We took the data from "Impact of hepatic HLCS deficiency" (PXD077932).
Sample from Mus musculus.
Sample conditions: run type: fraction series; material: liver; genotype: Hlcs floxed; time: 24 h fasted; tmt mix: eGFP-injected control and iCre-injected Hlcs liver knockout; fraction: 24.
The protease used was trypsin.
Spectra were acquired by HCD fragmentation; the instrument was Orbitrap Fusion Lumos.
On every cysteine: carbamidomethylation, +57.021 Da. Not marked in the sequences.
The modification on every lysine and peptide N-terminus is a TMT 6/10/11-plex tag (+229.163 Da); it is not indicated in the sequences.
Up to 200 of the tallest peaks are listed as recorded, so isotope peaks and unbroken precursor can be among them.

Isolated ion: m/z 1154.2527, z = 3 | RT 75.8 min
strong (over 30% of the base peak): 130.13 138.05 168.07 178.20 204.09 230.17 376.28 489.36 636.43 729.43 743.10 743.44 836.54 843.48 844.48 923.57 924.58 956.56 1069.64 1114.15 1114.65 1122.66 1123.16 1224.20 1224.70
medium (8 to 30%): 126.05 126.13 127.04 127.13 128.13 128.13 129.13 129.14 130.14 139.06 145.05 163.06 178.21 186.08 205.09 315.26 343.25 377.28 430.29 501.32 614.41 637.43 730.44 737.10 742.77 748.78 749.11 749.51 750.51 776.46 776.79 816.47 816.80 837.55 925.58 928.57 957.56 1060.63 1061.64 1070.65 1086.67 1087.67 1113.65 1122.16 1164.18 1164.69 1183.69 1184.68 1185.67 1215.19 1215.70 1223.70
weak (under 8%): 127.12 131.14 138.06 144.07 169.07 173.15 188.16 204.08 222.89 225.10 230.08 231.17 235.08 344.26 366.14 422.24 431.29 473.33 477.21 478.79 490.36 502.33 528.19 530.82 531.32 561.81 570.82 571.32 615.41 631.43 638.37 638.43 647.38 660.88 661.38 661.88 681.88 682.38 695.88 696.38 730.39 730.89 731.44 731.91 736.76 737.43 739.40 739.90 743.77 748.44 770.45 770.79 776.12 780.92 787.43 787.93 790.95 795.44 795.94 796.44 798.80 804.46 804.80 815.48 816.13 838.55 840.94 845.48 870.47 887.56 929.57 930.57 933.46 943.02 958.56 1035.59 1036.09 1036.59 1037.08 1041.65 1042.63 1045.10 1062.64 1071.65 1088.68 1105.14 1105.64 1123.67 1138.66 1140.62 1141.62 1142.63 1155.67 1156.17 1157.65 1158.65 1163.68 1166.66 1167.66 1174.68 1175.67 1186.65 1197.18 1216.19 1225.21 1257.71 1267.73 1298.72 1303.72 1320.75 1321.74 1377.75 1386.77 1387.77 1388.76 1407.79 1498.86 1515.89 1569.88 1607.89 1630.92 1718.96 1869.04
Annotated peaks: 126.13 = reporter ion | 127.12 = reporter ion | 127.13 = reporter ion | 128.13 = reporter ion | 128.13 = reporter ion | 129.13 = reporter ion | 129.14 = reporter ion | 130.13 = reporter ion | 130.14 = reporter ion | 131.14 = reporter ion | 138.05 = HexNAc fragment oxonium | 139.06 = HexNAc fragment oxonium 13C | 144.07 = HexNAc fragment oxonium | 168.07 = HexNAc-2H2O oxonium | 169.07 = HexNAc-2H2O oxonium 13C | 186.08 = HexNAc-H2O oxonium | 204.09 = HexNAc oxonium | 205.09 = HexNAc oxonium 13C | 225.10 = HS internal | 230.08 = DN internal | 230.17 = tag ion | 231.17 = tag ion 13C | 315.26 = a1 | 343.25 = b1 | 344.26 = b1 13C | 366.14 = HexHexNAc oxonium | 376.28 = y1 | 377.28 = y1 13C | 430.29 = b2 | 431.29 = b2 13C | 473.33 = a3 | 489.36 = y2 | 490.36 = y2 13C | 501.32 = b3 | 502.33 = b3 13C | 528.19 = Hex2HexNAc oxonium | 530.82 = y7 2+ | 531.32 = y7 2+ 13C | 614.41 = b4 | 615.41 = b4 13C | 636.43 = y3 | 637.43 = y3 13C | 638.43 = y3 13C2 | 660.88 = b10 2+ | 661.38 = b10 2+ 13C | 661.88 = b10 2+ 13C2 | 695.88 = b11-NH3 2+ | 696.38 = b11-NH3 2+ 13C | 729.43 = b5 | 730.44 = b5 13C | 731.44 = b5 13C2 | 748.44 = Y0 3+ | 748.78 = Y0 3+ 13C | 749.11 = Y0 3+ 13C2 | 749.51 = y4 | 750.51 = y4 13C | 795.94 = b13-NH3 2+ | 796.44 = b13-NH3 2+ 13C | 815.48 = a6 | 836.54 = y5 | 837.55 = y5 13C | 838.55 = y5 13C2 | 843.48 = b6 | 844.48 = b6 13C | 845.48 = b6 13C2 | 923.57 = y6 | 924.58 = y6 13C | 925.58 = y6 13C2 | 928.57 = a7 | 929.57 = a7 13C | 930.57 = a7 13C2 | 956.56 = b7 | 957.56 = b7 13C | 958.56 = b7 13C2 | 1041.65 = a8 | 1042.63 = y7-H2O | 1060.63 = y7 | 1061.64 = y7 13C | 1062.64 = y7 13C2 | 1069.64 = b8 | 1070.65 = b8 13C | 1071.65 = b8 13C2 | 1122.16 = Y0 2+ | 1122.66 = Y0 2+ 13C | 1123.16 = Y0 2+ 13C2 | 1123.67 = Y0 2+ 13C3 | 1157.65 = y8-NH3 | 1158.65 = y8-NH3 13C | 1166.66 = b9-NH3 | 1167.66 = b9-NH3 13C | 1174.68 = y8 | 1175.67 = y8 13C | 1183.69 = b9 | 1184.68 = b9 13C | 1223.70 = Y1 2+ | 1224.20 = Y1 2+ 13C | 1224.70 = Y1 2+ 13C2 | 1225.21 = Y1 2+ 13C3 | 1303.72 = b10-NH3 | 1320.75 = b10 | 1407.79 = b11 | 1607.89 = b13
Ranked matches:
- LSALDNLLN(HexNAc2Hex5)HSSIFLK isolated at M+1 (fairly confident, 90%)
Mods: an N-glycan of composition HexNAc2Hex5 on N9
Elemental formula: C143[13C]8H249N25[15N]2O63
Calculated monoisotopic mass: 3458.7320 Da
Source protein: Hypoxia up-regulated protein 1 (Hyou1, Q9JKR6)
Taxon: Mus musculus
Order taken from the database: none